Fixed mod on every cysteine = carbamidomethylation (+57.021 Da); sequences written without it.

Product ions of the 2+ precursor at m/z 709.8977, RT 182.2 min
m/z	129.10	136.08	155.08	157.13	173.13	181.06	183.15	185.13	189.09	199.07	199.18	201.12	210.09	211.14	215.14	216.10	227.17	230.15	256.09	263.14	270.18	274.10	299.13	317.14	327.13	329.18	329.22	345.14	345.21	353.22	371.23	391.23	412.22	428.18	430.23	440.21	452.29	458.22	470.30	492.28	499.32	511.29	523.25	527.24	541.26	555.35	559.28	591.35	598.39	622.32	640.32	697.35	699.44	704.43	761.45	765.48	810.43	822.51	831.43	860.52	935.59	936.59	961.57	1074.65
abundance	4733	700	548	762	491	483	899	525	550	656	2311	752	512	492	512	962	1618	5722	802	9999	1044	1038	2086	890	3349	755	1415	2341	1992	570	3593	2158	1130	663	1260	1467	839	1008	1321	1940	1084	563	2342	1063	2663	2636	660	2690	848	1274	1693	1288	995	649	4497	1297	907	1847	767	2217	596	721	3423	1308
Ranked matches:
1. ESGALTVGIVTKPF [0.99]
Formula: C65H107N15O20; Monoisotopic mass: 1417.7817 Da; Error: -0.6 ppm; Backbone bonds with an ion: 10 of 13; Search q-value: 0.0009; Cleavage: one end was not made by the enzyme
Marked peaks:
157.13: int. AL-CO
173.13: int. TV-CO
185.13: int. AL
189.09: a_2
199.07: b_2-H2O
201.12: int. TV
215.14: int. LT
216.10: int. SGA
230.15: int. TK
256.09: b_3-H2O
263.14: y_2
270.18: int. VGI
274.10: b_3
317.14: a_4
327.13: b_4-H2O
329.18: int. SGAL
329.22: int. VTK
345.14: b_4
371.23: int. LTVG
391.23: y_3
430.23: a_5
440.21: b_5-H2O
458.22: b_5
492.28: y_4
541.26: b_6-H2O
559.28: b_6
591.35: y_5
640.32: b_7-H2O
697.35: b_8-H2O
704.43: y_6
761.45: y_7
810.43: b_9-H2O
860.52: y_8
961.57: y_9
1074.65: y_10

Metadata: Sample details: organism: Synechococcus; treatment: cyanophage infection. Proteins were subjected to digestion with trypsin. The peptide ions were fragmented by HCD; the mass spectrometer was Q Exactive.